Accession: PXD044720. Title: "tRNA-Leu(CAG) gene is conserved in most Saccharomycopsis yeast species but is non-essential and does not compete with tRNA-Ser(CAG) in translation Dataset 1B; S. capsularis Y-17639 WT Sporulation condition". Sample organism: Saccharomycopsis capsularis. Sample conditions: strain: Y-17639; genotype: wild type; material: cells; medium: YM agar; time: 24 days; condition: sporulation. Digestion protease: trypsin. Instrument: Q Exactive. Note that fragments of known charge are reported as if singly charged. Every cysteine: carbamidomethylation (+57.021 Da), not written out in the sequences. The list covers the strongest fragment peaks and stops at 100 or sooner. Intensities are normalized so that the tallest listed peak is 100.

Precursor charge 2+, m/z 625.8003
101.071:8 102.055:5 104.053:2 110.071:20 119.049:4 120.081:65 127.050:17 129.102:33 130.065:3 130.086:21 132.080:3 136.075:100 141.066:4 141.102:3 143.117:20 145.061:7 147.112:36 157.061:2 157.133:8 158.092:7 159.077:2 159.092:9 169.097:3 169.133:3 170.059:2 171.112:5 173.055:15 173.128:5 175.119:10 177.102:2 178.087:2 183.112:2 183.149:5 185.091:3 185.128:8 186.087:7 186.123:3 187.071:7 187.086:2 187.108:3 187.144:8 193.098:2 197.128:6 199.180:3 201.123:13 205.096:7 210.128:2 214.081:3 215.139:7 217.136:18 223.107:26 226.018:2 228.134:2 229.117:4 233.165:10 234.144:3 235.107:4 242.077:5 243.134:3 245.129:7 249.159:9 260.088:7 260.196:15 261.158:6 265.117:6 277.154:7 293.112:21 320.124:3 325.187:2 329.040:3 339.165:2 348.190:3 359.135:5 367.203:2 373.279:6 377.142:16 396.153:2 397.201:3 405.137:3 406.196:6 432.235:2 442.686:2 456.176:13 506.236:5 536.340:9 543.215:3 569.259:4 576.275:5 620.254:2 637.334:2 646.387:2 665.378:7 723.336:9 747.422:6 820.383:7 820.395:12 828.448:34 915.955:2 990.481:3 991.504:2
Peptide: GDSYYEYLLK (prob. 99%)
Monoisotopic mass: 1249.5867 Da | Share of listed intensity explained: 38% | Backbone bonds with an ion: 8 of 9 | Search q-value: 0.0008 | Source protein: alpha-1,2-Mannosidase (DASC09_032810, A0AAV5QMZ9) | Location: 303-312 | Neutral mass: 1249.586 Da
Assigned peaks:
m/z 102.055: immonium E
m/z 129.102: y1-H2O
m/z 130.086: y1-NH3
m/z 136.075: immonium Y
m/z 145.061: a2
m/z 147.112: y1
m/z 173.055: b2
m/z 242.077: b3-H2O
m/z 260.088: b3
m/z 260.196: y2
m/z 373.279: y3
m/z 405.137: b4-H2O
m/z 406.196: int EYL
m/z 456.176: int YYE
m/z 536.340: y4
m/z 569.259: int YEYL
m/z 665.378: y5
m/z 828.448: y6
m/z 991.504: y7